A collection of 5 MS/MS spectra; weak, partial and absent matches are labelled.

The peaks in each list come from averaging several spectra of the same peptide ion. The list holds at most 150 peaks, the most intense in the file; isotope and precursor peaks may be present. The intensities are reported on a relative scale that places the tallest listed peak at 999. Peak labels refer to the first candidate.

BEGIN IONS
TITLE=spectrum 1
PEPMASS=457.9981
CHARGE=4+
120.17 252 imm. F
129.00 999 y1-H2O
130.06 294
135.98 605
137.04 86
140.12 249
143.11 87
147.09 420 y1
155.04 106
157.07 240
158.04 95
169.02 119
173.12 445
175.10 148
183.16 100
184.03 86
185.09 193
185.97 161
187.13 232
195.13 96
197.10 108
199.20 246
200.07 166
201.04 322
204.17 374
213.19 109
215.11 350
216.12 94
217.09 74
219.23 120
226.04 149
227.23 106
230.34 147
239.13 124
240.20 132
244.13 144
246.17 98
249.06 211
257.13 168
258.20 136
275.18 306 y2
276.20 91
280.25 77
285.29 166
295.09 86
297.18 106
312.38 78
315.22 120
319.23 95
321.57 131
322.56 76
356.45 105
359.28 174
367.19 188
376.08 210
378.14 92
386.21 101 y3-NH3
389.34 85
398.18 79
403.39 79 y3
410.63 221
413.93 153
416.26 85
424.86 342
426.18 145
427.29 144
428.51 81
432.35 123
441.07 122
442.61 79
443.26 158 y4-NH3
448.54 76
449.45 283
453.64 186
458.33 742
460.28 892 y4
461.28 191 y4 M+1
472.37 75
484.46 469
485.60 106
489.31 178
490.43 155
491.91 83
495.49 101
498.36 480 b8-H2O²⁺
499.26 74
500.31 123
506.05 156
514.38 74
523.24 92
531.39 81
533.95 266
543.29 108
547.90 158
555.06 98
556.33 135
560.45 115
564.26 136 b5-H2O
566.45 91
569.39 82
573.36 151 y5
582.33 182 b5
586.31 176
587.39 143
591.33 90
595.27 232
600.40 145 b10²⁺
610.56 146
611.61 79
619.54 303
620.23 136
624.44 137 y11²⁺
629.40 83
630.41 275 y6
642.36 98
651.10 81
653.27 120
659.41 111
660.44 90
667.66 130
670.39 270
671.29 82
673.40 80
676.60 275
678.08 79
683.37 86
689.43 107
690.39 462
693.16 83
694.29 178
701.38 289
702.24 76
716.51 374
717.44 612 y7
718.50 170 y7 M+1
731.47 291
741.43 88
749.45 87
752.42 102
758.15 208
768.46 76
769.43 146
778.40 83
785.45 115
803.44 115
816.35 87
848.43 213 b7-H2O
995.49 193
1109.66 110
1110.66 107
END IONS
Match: ETITHHFFVSGIGQKK
P(correct): 99%
Calculated mass: 1827.9632 Da
Explained intensity: 22%
Backbone bonds with an ion: 8 of 15

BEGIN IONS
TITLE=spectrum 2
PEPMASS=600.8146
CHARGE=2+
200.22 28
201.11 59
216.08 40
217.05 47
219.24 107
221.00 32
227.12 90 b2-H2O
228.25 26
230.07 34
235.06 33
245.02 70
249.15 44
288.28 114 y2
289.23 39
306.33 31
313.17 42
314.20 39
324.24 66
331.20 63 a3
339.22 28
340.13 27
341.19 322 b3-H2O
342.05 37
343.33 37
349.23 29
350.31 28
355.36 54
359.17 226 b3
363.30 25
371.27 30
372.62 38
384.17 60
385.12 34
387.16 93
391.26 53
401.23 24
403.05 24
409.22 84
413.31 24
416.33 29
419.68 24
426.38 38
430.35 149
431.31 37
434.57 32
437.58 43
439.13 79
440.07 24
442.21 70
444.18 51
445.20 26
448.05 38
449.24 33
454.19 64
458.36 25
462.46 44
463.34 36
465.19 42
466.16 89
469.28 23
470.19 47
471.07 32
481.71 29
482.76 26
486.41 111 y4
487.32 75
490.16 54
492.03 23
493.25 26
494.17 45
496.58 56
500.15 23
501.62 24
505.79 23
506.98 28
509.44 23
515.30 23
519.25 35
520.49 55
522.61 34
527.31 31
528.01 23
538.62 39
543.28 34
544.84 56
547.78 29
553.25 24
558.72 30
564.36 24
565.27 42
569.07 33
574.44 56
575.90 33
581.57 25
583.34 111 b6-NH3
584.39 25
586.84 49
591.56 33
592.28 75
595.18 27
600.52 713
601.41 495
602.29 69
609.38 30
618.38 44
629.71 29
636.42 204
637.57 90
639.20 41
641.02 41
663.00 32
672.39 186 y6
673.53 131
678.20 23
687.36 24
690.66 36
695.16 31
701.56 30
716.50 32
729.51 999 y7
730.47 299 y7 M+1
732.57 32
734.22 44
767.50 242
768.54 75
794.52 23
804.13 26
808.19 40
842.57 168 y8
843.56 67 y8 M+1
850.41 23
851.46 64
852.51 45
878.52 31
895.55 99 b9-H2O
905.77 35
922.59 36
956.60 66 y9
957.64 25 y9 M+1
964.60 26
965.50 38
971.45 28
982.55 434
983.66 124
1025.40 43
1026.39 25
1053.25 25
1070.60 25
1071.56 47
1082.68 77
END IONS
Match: EN[Deamidated]NLGADVVLR
P(correct): 90%
Could also be: ENN[Deamidated]LGADVVLR, probability 5%
The site of the modification is ambiguous.
Calculated mass: 1199.6146 Da
Explained intensity: 28%
Backbone bonds with an ion: 6 of 10

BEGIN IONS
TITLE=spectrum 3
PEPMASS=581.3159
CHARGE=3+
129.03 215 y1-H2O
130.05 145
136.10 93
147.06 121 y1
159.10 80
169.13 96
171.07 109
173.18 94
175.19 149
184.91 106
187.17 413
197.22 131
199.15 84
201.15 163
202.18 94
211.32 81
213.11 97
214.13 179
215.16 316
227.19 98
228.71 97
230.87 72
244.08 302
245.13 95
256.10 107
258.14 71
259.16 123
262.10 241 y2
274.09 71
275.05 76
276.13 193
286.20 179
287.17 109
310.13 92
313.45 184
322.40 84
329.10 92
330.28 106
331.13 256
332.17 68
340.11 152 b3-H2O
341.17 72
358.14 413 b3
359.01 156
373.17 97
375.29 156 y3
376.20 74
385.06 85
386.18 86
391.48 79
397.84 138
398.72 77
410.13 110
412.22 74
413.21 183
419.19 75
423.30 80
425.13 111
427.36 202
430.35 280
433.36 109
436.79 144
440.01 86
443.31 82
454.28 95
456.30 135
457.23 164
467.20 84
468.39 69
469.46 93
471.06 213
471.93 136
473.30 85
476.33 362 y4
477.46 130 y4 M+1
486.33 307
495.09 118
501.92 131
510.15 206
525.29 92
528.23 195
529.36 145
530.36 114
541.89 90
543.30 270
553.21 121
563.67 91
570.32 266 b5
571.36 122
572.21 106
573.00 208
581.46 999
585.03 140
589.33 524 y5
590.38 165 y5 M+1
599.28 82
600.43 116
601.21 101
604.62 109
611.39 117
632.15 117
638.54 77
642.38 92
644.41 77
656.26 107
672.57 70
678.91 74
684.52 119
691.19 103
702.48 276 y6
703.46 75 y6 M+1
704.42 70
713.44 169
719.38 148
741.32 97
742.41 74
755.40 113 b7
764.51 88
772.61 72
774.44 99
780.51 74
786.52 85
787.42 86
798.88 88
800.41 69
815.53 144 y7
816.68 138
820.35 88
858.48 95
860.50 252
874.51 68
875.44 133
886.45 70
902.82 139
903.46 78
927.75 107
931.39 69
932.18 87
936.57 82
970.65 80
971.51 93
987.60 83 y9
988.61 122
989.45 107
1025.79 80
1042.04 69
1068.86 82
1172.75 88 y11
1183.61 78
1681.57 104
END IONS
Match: DNQLVNAGDLLLTIDK
P(correct): 99%
Calculated mass: 1740.9258 Da
Explained intensity: 17%
Backbone bonds with an ion: 10 of 15

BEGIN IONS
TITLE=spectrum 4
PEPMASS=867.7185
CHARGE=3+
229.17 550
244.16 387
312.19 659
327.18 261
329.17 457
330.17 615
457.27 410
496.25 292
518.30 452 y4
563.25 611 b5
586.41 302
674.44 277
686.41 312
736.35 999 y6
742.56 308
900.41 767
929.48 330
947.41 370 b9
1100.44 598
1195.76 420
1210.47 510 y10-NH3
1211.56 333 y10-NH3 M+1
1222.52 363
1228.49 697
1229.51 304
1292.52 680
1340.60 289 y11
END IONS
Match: FDANDPSSIENAIQEAYSMVDER
P(correct): 60%
Could also be: none of these, probability 40%

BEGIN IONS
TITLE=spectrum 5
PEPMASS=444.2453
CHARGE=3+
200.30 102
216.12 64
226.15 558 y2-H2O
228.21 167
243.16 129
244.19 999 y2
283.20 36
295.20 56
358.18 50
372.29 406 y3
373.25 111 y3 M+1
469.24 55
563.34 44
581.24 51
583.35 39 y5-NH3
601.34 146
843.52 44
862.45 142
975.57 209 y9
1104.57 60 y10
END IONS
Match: LIENSSSEVKPK
P(correct): 90%
Calculated mass: 1329.7140 Da
Explained intensity: 69%
Backbone bonds with an ion: 4 of 11

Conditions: Derived from Escherichia coli. The method of fragmentation was HCD. The fragment scans are low resolution (about ±0.5 m/z).